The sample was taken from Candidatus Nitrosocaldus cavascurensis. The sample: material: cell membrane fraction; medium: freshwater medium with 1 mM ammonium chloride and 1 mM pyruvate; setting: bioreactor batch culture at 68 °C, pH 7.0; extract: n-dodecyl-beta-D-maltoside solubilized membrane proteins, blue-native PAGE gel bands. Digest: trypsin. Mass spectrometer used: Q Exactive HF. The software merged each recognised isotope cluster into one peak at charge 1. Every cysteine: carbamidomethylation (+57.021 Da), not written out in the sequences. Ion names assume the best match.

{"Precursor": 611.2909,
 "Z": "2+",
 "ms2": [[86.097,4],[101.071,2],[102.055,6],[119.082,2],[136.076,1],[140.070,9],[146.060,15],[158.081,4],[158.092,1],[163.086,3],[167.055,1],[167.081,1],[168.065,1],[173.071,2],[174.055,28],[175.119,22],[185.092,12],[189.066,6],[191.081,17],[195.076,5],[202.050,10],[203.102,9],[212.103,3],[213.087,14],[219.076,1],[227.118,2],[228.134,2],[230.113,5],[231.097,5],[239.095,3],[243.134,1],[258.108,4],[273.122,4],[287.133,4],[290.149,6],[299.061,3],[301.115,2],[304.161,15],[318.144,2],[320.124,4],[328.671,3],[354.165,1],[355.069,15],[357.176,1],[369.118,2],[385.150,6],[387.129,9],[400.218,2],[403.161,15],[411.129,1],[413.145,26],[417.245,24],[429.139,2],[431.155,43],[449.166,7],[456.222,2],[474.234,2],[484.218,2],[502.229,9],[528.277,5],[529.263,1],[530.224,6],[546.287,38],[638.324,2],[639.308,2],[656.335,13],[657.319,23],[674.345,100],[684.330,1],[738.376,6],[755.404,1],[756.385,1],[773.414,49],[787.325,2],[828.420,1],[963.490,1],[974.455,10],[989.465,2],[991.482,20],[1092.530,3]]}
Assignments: {"y1 +R": 175.119, "y2 +E": 304.161, "y3 +L": 417.245, "y4 +E": 546.287, "y5 +Q": 674.345, "y6 +V": 773.414, "y7 +W[Dioxidation]": 991.482, "y8 +T": 1092.530, "b2 +ET": 231.097, "b3 +W[Dioxidation]": 449.166, "y1-NH3": 158.092, "y2-NH3": 287.133, "y3-NH3": 400.218, "y4-H2O": 528.277, "y4-NH3": 529.263, "y5-H2O": 656.335, "y5-NH3": 657.319, "y5-H2O++": 328.671, "y6-H2O": 755.404, "y6-NH3": 756.385, "y7-NH3": 974.455, "b2-H2O": 213.087, "b3-H2O": 431.155, "b4-H2O": 530.224, "b6-H2O": 787.325, "a1": 102.055, "a2": 203.102, "internal VQ": 228.134, "internal QE-CO": 230.113, "internal EL": 243.134, "internal QE": 258.108, "internal W[Dioxidation]V-CO": 290.149, "internal W[Dioxidation]V": 318.144, "internal TW[Dioxidation]": 320.124, "internal VQE": 357.176, "L/I immonium": 86.097, "Q immonium": 101.071}
Possible identities:
1. ETW[Dioxidation]VQELER (prob. 0.90)
PTMs: dioxidation on W3
Monoisotopic mass: 1220.5673 Da
Mass error: -0.1 ppm
Share of listed intensity explained: 65%
Bonds covered: 8 of 8
From protein: Uncharacterized protein (NCAV_0488, A0A2K5APV6)
Taxon: Candidatus Nitrosocaldus
Measured neutral mass: 1220.567 Da